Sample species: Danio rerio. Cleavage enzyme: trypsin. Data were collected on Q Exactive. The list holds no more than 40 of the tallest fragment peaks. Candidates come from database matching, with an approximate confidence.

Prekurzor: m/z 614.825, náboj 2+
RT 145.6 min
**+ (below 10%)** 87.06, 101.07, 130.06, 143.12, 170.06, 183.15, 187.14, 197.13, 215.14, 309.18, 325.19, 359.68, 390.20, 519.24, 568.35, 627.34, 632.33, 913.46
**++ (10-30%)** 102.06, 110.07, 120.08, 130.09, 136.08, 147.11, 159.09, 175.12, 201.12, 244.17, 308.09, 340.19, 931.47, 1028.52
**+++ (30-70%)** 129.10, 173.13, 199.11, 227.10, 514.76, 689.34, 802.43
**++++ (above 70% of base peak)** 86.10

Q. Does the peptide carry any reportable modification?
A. No modifications to list.

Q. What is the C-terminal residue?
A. K, lysine.

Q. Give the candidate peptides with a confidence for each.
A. SLPELGLEQDK - high, 99%

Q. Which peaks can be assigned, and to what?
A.
86.10  immonium L/I
101.07  immonium Q
102.06  immonium E
129.10  y1-18
130.09  y1-17
147.11  y1
173.13  a2
199.11  PE-28 internal
201.12  b2
227.10  PE internal
340.19  LPE internal
390.20  y3
514.76  y9(2+)
519.24  y4
632.33  y5
689.34  y6
802.43  y7
913.46  y8-18
931.47  y8
1028.52  y9

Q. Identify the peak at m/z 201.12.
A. The ion at m/z 201.12 is b2, corresponding to the first 2 residues (SL), charge 1+.

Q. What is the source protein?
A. Pyruvate carboxylase (pcxb, F1QYZ6), residues 358 to 368.

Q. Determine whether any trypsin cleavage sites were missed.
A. The peptide contains none.